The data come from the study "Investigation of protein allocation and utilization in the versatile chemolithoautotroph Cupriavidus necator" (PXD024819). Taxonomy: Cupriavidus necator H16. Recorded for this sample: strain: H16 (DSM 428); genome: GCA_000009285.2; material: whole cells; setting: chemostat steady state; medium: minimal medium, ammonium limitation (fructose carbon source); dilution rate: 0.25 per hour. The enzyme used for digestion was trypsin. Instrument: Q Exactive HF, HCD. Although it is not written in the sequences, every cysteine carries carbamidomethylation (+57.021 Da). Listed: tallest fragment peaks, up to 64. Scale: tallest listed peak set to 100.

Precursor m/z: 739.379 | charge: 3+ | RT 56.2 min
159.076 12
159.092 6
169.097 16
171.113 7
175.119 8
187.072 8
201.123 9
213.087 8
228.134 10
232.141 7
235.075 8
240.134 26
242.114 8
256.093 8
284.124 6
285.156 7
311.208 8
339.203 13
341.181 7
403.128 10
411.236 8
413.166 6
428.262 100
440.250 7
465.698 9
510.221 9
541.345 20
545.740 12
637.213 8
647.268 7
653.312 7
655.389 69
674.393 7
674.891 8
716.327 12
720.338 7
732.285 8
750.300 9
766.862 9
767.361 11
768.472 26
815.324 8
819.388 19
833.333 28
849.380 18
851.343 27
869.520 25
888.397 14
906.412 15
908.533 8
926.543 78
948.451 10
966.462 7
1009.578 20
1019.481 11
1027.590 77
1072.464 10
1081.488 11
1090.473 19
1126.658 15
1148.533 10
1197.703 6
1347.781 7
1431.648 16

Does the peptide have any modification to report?
Yes. On the peptide: oxidation on M4.

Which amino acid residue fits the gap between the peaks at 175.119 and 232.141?
The observed gap, 57.022, agrees with the residue mass of glycine (G), 57.021.

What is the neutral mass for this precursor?
Result 2215.115 Da; calc: (m/z − 1.00728) × 3.

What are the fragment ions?
175.119 (y1 +R) | 232.141 (y2 +G) | 428.262 (y4 +PV) | 541.345 (y5 +I) | 655.389 (y6 +N) | 768.472 (y7 +L) | 869.520 (y8 +T) | 926.543 (y9 +G) | 1027.590 (y10 +T) | 1126.658 (y11 +V) | 1197.703 (y12 +A) | 187.072 (b2 +DA) | 637.213 (b6) | 750.300 (b7 +L) | 851.343 (b8 +T) | 1090.473 (b11 +PAA) | 411.236 (y4-NH3) | 908.533 (y9-H2O) | 1009.578 (y10-H2O) | 1347.781 (y14-H2O) | 674.393 (y14-H2O 2+) | 256.093 (b3-H2O) | 403.128 (b4-H2O) | 732.285 (b7-H2O) | 833.333 (b8-H2O) | 1072.464 (b11-H2O) | 159.076 (a2) | 169.097 (int(PA)) | 201.123 (int(VT)) | 228.134 (int(LN)) | 235.075 (int(SM[+15.9949])) | 240.134 (int(PAA)) | 339.203 (int(PAAV)) | 341.181 (int(TPAA)) | 440.250 (int(PAAVT)) | 674.891 (y14-H2O 2+ 13C)

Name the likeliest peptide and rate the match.
DASM[+15.9949]TDLTPAAVTGTLNIPVGR
P(correct): 0.99
Likely interfering peptide: GLNLDFPLSEDMK [z=2] - 171.113 (b2) | 285.156 (b3) | 819.388 (y7) | 966.462 (y8) | 1081.488 (y9)